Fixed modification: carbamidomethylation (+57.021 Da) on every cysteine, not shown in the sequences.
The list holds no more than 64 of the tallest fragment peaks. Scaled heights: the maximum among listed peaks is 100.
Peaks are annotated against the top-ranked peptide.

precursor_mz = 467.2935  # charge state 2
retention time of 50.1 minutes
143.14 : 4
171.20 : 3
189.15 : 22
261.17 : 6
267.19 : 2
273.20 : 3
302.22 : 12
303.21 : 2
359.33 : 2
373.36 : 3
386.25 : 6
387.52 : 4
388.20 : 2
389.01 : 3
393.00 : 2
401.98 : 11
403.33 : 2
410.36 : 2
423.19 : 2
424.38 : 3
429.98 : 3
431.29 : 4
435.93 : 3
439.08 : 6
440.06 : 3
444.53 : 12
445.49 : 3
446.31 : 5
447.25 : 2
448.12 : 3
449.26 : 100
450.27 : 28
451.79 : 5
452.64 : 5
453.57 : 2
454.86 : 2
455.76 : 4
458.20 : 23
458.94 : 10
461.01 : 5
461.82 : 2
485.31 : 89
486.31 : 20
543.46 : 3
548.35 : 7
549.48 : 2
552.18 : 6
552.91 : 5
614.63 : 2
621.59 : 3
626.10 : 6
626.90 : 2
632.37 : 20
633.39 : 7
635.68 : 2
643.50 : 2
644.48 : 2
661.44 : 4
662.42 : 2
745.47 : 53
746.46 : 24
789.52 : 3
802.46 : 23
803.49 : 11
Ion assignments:
- 189.15: y(2)
- 302.22: y(3)
- 449.26: y(4)
- 548.35: y(5)
- 661.44: y(6)
- 789.52: y(7)
- 273.20: b(3)
- 386.25: b(4)
- 485.31: b(5)
- 632.37: b(6)
- 745.47: b(7)
- 802.46: b(8)
- 401.98: b(8)^2
- 171.20: y(2)-18
- 431.29: y(4)-18
- 458.20: p-18^2
- 450.27: y(4) iso1
- 486.31: b(5) iso1
- 549.48: y(5) iso1
- 633.39: b(6) iso1
- 662.42: y(6) iso1
- 746.46: b(7) iso1
- 803.49: b(8) iso1
Best match: SGKLVFLGL (very strong)
Theoretical neutral mass: 932.5695 Da | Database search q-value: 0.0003 | Peptide ends: one end was not made by the enzyme

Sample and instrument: Experimental condition: run type: standard; material: synthetic tryptic peptide pool. Spectra were acquired by CID fragmentation; the instrument was Orbitrap Fusion ETD. Fragment masses are of low resolution, good to about 0.5 m/z. The sample consists of synthetic peptides.